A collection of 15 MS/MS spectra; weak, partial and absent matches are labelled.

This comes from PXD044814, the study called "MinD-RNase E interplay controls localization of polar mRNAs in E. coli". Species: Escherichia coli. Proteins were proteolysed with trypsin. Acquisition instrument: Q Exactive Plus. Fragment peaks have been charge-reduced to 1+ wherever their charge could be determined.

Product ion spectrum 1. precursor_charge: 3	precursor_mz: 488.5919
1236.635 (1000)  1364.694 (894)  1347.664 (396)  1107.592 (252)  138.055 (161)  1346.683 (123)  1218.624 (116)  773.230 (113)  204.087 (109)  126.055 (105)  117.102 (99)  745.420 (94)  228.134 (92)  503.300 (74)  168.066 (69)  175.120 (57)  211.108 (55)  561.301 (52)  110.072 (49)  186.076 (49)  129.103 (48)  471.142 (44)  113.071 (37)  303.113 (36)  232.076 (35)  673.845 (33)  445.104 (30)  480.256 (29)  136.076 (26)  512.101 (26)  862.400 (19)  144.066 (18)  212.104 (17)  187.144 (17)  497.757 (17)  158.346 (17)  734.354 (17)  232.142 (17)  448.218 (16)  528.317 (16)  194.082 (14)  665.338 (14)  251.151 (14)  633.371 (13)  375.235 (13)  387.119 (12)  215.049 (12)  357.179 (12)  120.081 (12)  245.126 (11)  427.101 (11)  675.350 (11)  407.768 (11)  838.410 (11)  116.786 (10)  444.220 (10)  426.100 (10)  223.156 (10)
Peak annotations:
imm. Y	136.076
y1	175.120
b2-NH3	211.108
b2	228.134
b3	357.179
y3	375.235
y8²⁺	497.757
y4	503.300
y11-H2O²⁺	673.845
y7	838.410
y9	1107.592
y10-H2O	1218.624
y10	1236.635
y11-H2O	1346.683
y11-NH3	1347.664
y11	1364.694
Top hit: VQEIRGYDQVTR - very strong
Calculated mass: 1462.7528 Da
Precursor mass error: +0.7 ppm
Precursor neutral mass: 1462.754 Da
Order not shown by the fragments: G6-D8, V10-T11

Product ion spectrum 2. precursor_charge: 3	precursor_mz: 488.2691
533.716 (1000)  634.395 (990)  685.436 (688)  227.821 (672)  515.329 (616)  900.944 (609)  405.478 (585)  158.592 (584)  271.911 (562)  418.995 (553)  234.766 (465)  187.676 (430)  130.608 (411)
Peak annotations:
y4	515.329
y6	685.436
Top hit: TM(ox)ITDSLAVVLQR - weak
Precursor neutral mass: 1461.785 Da

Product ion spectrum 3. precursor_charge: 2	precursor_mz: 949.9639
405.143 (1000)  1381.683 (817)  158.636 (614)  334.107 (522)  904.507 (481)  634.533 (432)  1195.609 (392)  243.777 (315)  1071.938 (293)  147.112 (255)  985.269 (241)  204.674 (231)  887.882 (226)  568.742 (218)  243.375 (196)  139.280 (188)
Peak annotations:
y1	147.112
b3	334.107
b4	405.143
y8	904.507
y12	1381.683
Top hit: M(ox)ADAIDAYQPDYVVLAK - strong
Calculated mass: 1897.9132 Da
Precursor mass error: +0.0 ppm
Precursor neutral mass: 1897.913 Da
Order not shown by the fragments: M1-D3, D6-Q9, P10-A16

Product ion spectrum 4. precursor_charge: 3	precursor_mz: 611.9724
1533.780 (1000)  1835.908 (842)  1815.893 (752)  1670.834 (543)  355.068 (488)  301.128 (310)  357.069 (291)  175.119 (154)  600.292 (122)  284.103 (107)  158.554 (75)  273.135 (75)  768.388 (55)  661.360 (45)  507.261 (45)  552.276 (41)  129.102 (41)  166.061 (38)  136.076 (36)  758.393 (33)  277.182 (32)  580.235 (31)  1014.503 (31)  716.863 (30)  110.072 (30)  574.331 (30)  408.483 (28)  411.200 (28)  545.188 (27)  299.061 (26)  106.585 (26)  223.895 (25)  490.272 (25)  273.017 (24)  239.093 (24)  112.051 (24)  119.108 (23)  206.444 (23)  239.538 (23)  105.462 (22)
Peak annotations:
imm. H	110.072
imm. Y	136.076
y1	175.119
a2	273.135
b2	301.128
y7²⁺	411.200
b9²⁺	507.261
y5	574.331
y6	661.360
y13²⁺	716.863
y14-H2O²⁺	758.393
y14	1533.780
y15	1670.834
Top hit: YHTVRGALDC(cam)SGVKDR - strong
Calculated mass: 1832.8952 Da
Precursor mass error: +0.1 ppm
Precursor neutral mass: 1832.895 Da
Order not shown by the fragments: V4-D9, G12-D15

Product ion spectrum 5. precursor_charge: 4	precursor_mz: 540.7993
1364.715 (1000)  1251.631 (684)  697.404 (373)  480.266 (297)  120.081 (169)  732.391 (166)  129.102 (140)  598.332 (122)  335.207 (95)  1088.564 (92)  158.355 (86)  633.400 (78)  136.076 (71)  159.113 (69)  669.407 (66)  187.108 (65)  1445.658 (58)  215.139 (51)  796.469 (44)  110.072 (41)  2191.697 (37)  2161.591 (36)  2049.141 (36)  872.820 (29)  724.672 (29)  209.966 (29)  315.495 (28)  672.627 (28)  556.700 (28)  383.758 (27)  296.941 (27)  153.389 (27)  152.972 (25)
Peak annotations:
imm. Y	136.076
y8²⁺	480.266
b5	598.332
a6	669.407
b6	697.404
y12²⁺	732.391
b7	796.469
y9	1088.564
y10	1251.631
y11	1364.715
Top hit: VLRDNVVIYEGELESLRR - strong
Calculated mass: 2159.1699 Da
Precursor mass error: -0.8 ppm
Precursor neutral mass: 2159.168 Da
Order not shown by the fragments: V1-N5, G11-R18

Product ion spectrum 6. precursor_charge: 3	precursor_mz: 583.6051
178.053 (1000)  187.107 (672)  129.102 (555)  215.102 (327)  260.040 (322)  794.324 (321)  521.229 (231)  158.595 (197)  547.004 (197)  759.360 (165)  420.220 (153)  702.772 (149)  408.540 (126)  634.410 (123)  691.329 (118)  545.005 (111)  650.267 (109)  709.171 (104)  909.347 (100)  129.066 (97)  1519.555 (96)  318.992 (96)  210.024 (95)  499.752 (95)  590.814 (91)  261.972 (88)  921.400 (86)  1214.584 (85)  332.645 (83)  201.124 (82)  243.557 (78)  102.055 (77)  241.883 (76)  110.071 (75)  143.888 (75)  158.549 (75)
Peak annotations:
imm. E	102.055
a2	187.107
b2	215.102
y3	521.229
y4	650.267
y6	794.324
y7	909.347
Top hit: DVQKQLGADGSEWC(cam)R - strong
Calculated mass: 1747.7948 Da
Precursor mass error: -0.7 ppm
Precursor neutral mass: 1747.793 Da
Order not shown by the fragments: D1-V2, Q3-A8, G10-S11, W13-R15

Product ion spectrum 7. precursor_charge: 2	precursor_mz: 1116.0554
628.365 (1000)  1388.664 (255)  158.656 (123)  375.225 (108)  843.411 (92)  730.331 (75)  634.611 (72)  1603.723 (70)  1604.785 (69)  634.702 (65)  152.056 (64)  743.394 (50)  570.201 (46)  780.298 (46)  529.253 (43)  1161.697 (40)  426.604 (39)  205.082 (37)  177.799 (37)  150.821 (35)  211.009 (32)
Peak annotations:
y3	375.225
b6	529.253
y6	628.365
b8	730.331
y7	743.394
b9	843.411
y14	1388.664
b17	1603.723
Top hit: IAAGDTSNLGDTSTLADPGVVEK - strong
Calculated mass: 2230.0965 Da
Precursor mass error: -0.1 ppm
Precursor neutral mass: 2230.096 Da
Order not shown by the fragments: I1-T6, S7-N8, G10-A16, P18-V20, V21-K23

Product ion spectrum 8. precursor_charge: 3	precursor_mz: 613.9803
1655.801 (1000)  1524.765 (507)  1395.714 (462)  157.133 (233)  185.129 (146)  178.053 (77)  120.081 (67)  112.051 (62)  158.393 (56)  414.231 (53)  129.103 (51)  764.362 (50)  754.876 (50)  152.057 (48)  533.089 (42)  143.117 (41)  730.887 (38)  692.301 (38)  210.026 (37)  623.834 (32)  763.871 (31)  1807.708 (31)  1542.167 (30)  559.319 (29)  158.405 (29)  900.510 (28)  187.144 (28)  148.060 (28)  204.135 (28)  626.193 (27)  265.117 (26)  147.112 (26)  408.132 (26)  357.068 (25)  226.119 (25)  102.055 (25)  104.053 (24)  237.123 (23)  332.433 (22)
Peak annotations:
imm. E	102.055
imm. M	104.053
y1-H2O	129.103
y1	147.112
a2	157.133
b2	185.129
y9²⁺	559.319
y11	1395.714
y12	1524.765
y13	1655.801
Top hit: ALMEYDESLRSELRK - strong
Calculated mass: 1838.9196 Da
Precursor mass error: -0.3 ppm
Precursor neutral mass: 1838.919 Da
Order not shown by the fragments: A1-L2, Y5-D6, E7-R14

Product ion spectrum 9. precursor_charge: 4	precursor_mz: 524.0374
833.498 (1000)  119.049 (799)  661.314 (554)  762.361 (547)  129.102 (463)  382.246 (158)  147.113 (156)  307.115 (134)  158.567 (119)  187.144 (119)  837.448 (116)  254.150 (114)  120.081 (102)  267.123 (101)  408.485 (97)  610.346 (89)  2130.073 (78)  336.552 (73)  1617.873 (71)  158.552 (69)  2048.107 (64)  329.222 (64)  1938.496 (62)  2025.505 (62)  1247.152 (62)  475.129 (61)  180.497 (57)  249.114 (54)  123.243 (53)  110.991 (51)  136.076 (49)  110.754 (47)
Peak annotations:
imm. F	120.081
y1-H2O	129.102
y1	147.113
internal PGV	254.150
internal VKPG	382.246
y6	661.314
y7	762.361
b7	837.448
Top hit: SKIFDFVKPGVITGDDVQK - strong
Calculated mass: 2092.1205 Da
Precursor mass error: +0.0 ppm
Precursor neutral mass: 2092.120 Da
Order not shown by the fragments: S1-V7, K8-I12, G14-Q18

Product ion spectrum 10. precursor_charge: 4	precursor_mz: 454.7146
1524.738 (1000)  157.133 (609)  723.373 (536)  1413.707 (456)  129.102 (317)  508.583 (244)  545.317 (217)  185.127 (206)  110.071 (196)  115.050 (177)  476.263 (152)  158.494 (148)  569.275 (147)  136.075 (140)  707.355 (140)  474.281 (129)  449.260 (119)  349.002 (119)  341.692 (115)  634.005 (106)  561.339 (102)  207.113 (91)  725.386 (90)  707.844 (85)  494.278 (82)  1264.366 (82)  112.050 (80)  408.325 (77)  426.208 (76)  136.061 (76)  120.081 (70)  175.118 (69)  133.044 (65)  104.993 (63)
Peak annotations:
imm. H	110.071
b2	115.050
imm. C(cam)	133.044
y1	175.118
y5²⁺	341.692
y3	474.281
y4	545.317
y12²⁺	707.355
y12	1413.707
y13-NH3	1524.738
Top hit: GGC(cam)QGGDKC(cam)LTHALWR - strong
Calculated mass: 1814.8305 Da
Precursor mass error: -0.6 ppm
Precursor neutral mass: 1814.829 Da
Order not shown by the fragments: C3-Q4, G5-T11, L14-W15

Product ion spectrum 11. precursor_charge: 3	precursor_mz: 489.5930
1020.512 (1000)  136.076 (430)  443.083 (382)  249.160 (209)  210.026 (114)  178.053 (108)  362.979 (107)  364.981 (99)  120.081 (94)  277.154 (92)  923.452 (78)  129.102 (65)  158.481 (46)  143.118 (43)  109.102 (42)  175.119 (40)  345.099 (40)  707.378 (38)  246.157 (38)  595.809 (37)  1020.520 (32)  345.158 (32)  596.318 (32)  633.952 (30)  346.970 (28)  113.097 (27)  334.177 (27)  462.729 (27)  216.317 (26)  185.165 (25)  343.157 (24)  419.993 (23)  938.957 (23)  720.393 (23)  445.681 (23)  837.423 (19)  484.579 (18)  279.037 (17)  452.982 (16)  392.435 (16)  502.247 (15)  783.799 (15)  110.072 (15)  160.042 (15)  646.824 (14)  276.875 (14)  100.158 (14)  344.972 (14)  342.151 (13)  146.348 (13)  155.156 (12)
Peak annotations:
imm. F	120.081
imm. Y	136.076
y1	175.119
a2	249.160
b2	277.154
b3	334.177
y9-NH3²⁺	502.247
y11²⁺	595.809
b12²⁺	646.824
y6	707.378
y8	923.452
y9	1020.512
Top hit: YLGLPSEEAFKGR - very strong
Calculated mass: 1465.7565 Da
Precursor mass error: +0.4 ppm
Precursor neutral mass: 1465.757 Da
Order not shown by the fragments: Y1-L2, S6-E7, E8-G12

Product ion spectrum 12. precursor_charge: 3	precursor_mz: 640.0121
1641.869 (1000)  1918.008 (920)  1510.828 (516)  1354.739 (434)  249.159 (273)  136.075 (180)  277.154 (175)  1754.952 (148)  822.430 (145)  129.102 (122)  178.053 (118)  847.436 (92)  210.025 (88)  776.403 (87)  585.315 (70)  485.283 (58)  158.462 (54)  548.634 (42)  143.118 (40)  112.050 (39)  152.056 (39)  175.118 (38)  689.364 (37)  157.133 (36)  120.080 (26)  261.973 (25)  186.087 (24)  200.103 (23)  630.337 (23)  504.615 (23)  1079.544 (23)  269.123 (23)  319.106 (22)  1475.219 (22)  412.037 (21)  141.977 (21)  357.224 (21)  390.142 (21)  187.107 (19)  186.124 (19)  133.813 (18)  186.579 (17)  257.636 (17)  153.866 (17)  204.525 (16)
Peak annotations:
imm. Y	136.075
y1	175.118
internal GK	186.124
a2	249.159
b2	277.154
y10²⁺	585.315
y12	1354.739
y14	1510.828
y15	1641.869
y16	1754.952
parent	1918.008
Top hit: YLMGVGKPEDLVEGVRR - strong
Calculated mass: 1917.0142 Da
Precursor mass error: +0.1 ppm
Precursor neutral mass: 1917.014 Da
Order not shown by the fragments: G4-V5, G6-K7, P8-R16

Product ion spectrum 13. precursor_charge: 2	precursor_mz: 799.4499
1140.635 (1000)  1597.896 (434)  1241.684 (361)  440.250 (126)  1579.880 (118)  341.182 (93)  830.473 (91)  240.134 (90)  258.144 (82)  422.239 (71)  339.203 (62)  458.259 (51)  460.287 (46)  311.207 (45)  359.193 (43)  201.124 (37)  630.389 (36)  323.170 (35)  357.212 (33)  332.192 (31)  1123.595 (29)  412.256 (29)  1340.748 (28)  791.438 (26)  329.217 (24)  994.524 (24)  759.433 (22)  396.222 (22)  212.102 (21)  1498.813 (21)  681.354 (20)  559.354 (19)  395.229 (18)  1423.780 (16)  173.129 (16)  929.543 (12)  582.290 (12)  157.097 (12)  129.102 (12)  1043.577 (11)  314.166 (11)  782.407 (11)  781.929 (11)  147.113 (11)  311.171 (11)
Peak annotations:
a2	129.102
y1	147.113
b2	157.097
y2-NH3	201.124
internal PN	212.102
b3-H2O	240.134
b3	258.144
internal PNV	311.171
a4	329.217
y3	332.192
b4-H2O	339.203
b4	357.212
internal GTVT	359.193
b5-H2O	440.250
b5	458.259
y4	460.287
y5	559.354
internal PNVAEA	582.290
y6	630.389
y7	759.433
y8	830.473
y9	929.543
y10	1043.577
y11	1140.635
y12	1241.684
y13	1340.748
y14-H2O	1423.780
y15	1498.813
parent	1597.896
Top hit: VGTVTPNVAEAVKNAK - very strong
Calculated mass: 1596.8835 Da
Precursor mass error: +1.1 ppm
Precursor neutral mass: 1596.885 Da
Order not shown by the fragments: N14-A15

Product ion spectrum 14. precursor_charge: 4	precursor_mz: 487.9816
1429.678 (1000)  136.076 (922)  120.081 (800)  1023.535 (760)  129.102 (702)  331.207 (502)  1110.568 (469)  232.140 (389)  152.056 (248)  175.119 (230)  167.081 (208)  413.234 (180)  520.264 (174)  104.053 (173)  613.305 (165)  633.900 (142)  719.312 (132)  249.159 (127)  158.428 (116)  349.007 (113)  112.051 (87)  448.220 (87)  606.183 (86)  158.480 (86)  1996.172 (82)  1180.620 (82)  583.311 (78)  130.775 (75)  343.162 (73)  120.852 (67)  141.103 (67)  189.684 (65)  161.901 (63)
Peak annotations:
imm. M	104.053
imm. F	120.081
imm. Y	136.076
y1	175.119
y2	232.140
y3	331.207
internal KGFD	448.220
y10²⁺	613.305
b12-H2O²⁺	719.312
y8	1023.535
y9	1110.568
y12	1429.678
Top hit: EMMKGFDSPREFYVGR - strong
Calculated mass: 1947.8971 Da
Precursor mass error: +0.1 ppm
Precursor neutral mass: 1947.897 Da
Order not shown by the fragments: E1-K4, G5-F6, P9-Y13

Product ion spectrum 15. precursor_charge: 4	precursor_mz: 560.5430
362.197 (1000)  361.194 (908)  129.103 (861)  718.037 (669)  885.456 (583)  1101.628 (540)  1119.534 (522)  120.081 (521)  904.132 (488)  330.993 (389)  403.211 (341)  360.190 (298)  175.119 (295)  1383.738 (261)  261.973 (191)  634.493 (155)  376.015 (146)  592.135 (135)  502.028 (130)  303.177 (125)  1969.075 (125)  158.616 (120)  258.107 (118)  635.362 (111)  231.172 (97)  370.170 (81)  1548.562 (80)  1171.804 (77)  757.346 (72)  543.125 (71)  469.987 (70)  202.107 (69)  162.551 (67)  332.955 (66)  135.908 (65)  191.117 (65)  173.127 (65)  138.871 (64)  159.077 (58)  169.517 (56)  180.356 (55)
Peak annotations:
y1	175.119
y3²⁺	202.107
y3	403.211
b8	757.346
y8	885.456
y13	1383.738
Top hit: AGDQIQSGVDAAIKPGNTLPMR - weak
Precursor neutral mass: 2238.143 Da